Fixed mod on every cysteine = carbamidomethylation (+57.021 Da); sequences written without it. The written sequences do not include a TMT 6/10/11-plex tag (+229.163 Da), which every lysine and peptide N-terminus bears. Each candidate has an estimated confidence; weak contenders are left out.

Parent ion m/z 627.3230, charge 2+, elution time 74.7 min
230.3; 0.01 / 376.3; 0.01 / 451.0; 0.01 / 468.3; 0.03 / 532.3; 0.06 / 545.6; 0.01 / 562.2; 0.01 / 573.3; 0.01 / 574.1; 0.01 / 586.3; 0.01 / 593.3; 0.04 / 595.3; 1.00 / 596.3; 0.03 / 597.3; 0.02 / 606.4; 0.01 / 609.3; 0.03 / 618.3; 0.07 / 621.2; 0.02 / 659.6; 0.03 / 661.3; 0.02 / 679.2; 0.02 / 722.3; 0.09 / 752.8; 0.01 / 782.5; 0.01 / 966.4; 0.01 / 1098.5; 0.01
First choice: SFEEPM(ox)IR
Confidence: 90%
Chemical formula: C52[13C]4H89N12[15N]O17S
Calculated mass: 1252.6325 Da
Precursor mass error: -0.8 ppm
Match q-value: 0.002
Source protein: Narbonolide/10-deoxymethynolide synthase PikA1 (PAPYR_8948, A0ABQ8U9J5)
Location: 161-168
Organism: Paratrimastix pyriformis
Identified fragments:
y_4+ 532.3
y_5+ 661.3
b_3+ 593.3
b_4+ 722.3
b_6+ 966.4
prec-H2O++ 618.3

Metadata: The sample is from Paratrimastix pyriformis. The sample: material: cells; tmt channels: differential centrifugation subcellular fractions (LOPIT). Digestion protease: trypsin. The peptide ions were fragmented by CID; the mass spectrometer was Orbitrap Fusion. Expect fragment mass errors of up to 0.5 m/z.